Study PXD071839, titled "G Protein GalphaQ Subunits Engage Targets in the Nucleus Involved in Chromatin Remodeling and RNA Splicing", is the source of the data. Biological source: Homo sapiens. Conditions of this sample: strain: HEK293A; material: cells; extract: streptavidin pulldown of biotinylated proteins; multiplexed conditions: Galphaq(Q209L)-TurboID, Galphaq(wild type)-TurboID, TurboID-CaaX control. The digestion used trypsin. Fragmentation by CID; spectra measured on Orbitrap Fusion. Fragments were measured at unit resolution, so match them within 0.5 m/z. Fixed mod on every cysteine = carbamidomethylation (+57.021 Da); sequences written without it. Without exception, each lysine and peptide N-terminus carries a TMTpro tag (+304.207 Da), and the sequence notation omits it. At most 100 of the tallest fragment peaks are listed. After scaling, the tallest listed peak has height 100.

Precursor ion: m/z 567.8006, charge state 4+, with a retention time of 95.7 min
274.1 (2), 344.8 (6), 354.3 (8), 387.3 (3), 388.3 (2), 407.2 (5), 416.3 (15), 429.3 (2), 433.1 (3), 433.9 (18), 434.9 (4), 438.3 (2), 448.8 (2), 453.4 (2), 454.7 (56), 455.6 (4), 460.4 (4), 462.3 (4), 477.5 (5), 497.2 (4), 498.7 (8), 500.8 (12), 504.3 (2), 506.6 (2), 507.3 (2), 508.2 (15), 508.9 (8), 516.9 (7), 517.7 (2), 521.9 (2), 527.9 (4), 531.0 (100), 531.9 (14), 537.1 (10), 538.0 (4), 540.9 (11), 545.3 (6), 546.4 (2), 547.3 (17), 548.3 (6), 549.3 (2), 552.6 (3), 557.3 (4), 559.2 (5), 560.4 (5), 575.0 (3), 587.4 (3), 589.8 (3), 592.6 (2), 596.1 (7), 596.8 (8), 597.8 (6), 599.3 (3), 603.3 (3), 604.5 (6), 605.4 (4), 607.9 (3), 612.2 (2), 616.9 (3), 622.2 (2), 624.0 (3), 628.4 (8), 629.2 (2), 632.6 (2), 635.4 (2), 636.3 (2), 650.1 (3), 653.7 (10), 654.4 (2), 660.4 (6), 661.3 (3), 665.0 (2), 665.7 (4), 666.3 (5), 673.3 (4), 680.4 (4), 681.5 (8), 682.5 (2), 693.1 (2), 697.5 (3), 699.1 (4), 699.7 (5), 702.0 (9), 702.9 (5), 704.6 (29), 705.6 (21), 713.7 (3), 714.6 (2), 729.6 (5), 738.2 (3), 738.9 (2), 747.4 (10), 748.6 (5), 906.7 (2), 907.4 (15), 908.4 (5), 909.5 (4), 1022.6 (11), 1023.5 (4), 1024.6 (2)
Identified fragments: {"y3": 387.3, "y4": 547.3, "y5": 660.4, "y6": 747.4, "y7": 907.4, "y8": 1022.6, "y11++": 702.0, "b2++": 433.9, "b4++": 531.0, "b6++": 681.5, "b7+++": 508.2, "b8+++": 537.1, "y7++ or b6+++": 454.7, "y4 13C": 548.3, "y5 13C": 661.3, "y6 13C": 748.6, "y7 13C": 908.4, "y8 13C": 1023.5}
Possible sequences: {"KEGHWDCSICLVR": 0.99}
Mods: only the fixed ones
Elemental formula: C86[13C]14H160N24[15N]4O27S2
Calculated mass: 2267.1800 Da
Error: -3.0 ppm
Bonds covered: 8 of 12
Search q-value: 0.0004
Source protein: E3 SUMO-protein ligase RanBP2 (RANBP2, P49792)
Protein positions: 1415-1427
Neutral mass: 2267.173 Da
Residues the ladder does not order: K1-E2, G3-H4, L11-R13